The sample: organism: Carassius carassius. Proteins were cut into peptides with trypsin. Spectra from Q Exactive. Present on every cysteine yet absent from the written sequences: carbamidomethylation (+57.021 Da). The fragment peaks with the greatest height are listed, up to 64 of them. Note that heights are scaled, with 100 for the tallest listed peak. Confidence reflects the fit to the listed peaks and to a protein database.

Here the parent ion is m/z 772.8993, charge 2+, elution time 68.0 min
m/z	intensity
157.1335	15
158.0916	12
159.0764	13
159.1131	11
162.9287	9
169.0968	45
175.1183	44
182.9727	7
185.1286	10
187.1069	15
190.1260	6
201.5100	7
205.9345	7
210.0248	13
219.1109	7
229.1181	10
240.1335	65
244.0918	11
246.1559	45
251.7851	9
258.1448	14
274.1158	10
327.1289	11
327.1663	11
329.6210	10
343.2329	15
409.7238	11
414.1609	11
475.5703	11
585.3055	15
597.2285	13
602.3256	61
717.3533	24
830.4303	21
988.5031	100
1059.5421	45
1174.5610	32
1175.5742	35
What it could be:
- VSALDAGTLDQVEAR	99%
Calculated monoisotopic mass: 1543.7842 Da | Precursor mass error: -0.1 ppm | Intensity explained: 79% | Backbone bonds with an ion: 10 of 14 | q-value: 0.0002 | Residues whose order the peaks leave open: V1-S2, G7-T8, Q11-E13
Annotated peaks: [(157.1335, "internal AL-28"), (158.0916, "y1-17"), (159.0764, "internal SA"), (159.1131, "a2"), (169.0968, "b2-18"), (175.1183, "y1"), (185.1286, "internal AL"), (187.1069, "b2"), (229.1181, "internal LD"), (240.1335, "b3-18"), (244.0918, "internal DQ"), (246.1559, "y2"), (258.1448, "b3"), (585.3055, "y5-17"), (602.3256, "y5"), (717.3533, "y6"), (830.4303, "y7"), (988.5031, "y9"), (1059.5421, "y10"), (1174.5610, "y11"), (1175.5742, "y11 isotope")]